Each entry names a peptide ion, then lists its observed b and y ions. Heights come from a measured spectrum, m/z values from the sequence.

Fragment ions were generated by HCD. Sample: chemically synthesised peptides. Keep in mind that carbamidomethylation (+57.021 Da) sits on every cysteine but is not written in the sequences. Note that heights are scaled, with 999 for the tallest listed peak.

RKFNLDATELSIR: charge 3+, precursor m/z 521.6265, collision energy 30
143.11 5 "b2 2+";
175.12 217 "y1";
188.12 4 "y3 2+";
216.64 9 "b3 2+";
244.66 29 "y4 2+";
273.66 40 "b4 2+";
285.20 21 "b2";
288.20 88 "y2";
309.18 24 "y5 2+";
330.20 127 "b5 2+";
359.71 117 "y6 2+";
375.24 632 "y3";
387.72 748 "b6 2+";
395.23 8 "y7 2+";
423.24 219 "b7 2+";
432.27 51 "b3";
473.76 112 "b8 2+";
488.32 999 "y4";
538.28 130 "b9 2+";
546.31 209 "b4";
594.82 23 "b10 2+";
617.36 801 "y5";
638.34 13 "b11 2+";
639.84 9 "y11 2+";
659.40 87 "b5";
703.89 9 "y12 2+";
718.41 686 "y6";
774.43 251 "b6";
789.45 513 "y7";
845.46 138 "b7";
904.47 305 "y8";
946.51 22 "b8";
1017.56 20 "y9";
1075.55 33 "b9"

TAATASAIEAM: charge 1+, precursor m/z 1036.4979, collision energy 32
150.06 132 "y1";
173.09 569 "b2";
221.10 86 "y2";
244.13 618 "b3";
345.18 459 "b4";
350.14 153 "y3";
416.21 415 "b5";
503.25 580 "b6";
574.28 999 "b7";
687.37 422 "b8";
816.41 146 "b9";
887.45 93 "b10"

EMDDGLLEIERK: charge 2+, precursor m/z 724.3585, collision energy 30
147.11 81 "y1";
261.09 90 "b2";
303.21 229 "y2";
376.12 18 "b3";
394.24 21 "y6 2+";
432.26 232 "y3";
450.78 20 "y7 2+";
479.29 308 "y8 2+";
491.14 78 "b4";
536.80 204 "y9 2+";
545.34 403 "y4";
548.17 71 "b5";
594.32 256 "y10 2+";
659.84 176 "y11 2+";
661.25 82 "b6";
674.38 741 "y5";
774.33 40 "b7";
787.47 999 "y6";
957.57 524 "y8";
1016.46 66 "b9";
1072.60 228 "y9";
1145.50 55 "b10";
1187.63 546 "y10";
1301.60 47 "b11";
1318.67 17 "y11"